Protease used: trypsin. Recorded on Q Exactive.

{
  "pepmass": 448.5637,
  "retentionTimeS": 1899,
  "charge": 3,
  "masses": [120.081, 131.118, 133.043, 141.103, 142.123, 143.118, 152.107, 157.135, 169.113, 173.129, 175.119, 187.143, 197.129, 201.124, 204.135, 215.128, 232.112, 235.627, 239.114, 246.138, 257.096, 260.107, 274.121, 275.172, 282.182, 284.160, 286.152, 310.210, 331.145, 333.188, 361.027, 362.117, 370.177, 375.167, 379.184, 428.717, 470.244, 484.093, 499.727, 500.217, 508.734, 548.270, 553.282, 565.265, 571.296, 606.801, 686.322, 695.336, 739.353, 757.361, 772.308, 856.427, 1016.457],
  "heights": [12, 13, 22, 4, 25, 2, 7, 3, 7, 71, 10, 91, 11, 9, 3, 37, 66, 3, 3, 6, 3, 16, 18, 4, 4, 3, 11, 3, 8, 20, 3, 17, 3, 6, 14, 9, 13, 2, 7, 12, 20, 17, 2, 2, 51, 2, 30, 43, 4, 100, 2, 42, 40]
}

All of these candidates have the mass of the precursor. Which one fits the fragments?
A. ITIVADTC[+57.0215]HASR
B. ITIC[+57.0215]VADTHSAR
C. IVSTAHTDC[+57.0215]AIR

Candidate B: ITIC[+57.0215]VADTHSAR. b and y ions that find a matching peak: 7 for A, 13 for B and 1 for C.

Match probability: 99%
What each peak is: [(133.043, "immonium C(cam)"), (175.119, "y1"), (187.143, "a2"), (197.129, "b2-H2O"), (232.112, "C[+57.0215]V-CO internal"), (235.627, "y4^2"), (239.114, "TH internal"), (260.107, "C[+57.0215]V internal"), (274.121, "IC[+57.0215] internal"), (286.152, "y5^2"), (310.210, "b3-H2O"), (331.145, "C[+57.0215]VA internal"), (333.188, "y3"), (370.177, "y7-H2O^2"), (375.167, "TIC[+57.0215] internal"), (379.184, "y7^2"), (428.717, "y8^2"), (470.244, "y4"), (499.727, "y9-H2O^2"), (500.217, "y9-NH3^2"), (508.734, "y9^2"), (553.282, "y5-H2O"), (571.296, "y5"), (686.322, "y6"), (739.353, "y7-H2O"), (757.361, "y7"), (856.427, "y8"), (1016.457, "y9")]